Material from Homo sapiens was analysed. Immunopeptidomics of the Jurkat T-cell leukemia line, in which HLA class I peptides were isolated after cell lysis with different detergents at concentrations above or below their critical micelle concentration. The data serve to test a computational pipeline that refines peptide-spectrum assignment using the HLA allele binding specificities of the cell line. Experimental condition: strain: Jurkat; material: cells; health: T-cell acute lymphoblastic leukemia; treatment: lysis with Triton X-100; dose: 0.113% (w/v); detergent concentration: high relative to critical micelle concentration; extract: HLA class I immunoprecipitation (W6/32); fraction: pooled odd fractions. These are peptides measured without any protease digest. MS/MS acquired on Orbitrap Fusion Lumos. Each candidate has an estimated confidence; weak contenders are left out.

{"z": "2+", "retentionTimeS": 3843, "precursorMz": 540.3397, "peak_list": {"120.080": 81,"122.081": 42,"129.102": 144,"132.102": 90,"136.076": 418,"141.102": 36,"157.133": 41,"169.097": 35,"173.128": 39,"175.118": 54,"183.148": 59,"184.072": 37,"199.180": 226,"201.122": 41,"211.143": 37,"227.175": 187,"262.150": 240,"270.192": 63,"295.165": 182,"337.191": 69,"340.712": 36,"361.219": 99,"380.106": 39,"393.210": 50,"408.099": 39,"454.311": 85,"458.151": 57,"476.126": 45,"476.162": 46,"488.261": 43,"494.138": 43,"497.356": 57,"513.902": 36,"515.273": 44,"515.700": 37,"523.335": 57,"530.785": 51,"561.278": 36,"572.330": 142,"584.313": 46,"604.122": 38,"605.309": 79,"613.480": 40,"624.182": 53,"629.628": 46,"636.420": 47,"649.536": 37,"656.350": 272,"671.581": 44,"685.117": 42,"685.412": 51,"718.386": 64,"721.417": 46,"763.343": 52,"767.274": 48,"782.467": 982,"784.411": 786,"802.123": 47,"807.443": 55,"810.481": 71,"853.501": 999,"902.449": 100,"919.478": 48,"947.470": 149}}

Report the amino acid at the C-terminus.
Arginine, symbol R.

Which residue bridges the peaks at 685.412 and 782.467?
The residue mass of proline (P) is 97.053, which matches the gap of 97.055.

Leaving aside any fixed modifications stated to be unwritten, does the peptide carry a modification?
No, there is none to report.

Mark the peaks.
y1 +R (175.118), y4 +FLH (572.330), y5 +I (685.412), y6 +P (782.467), y7 +A (853.501), b2 +LI (227.175), a2 (199.180), imm F (120.080)

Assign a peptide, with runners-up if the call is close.
LIAPIFLHR (very strong)
Apparently also in the isolation window: SPRFPAQYL [z=2] - y1 (132.102), y2 (295.165), b4 (488.261), b6 (656.350), b7 (784.411), b8 (947.470)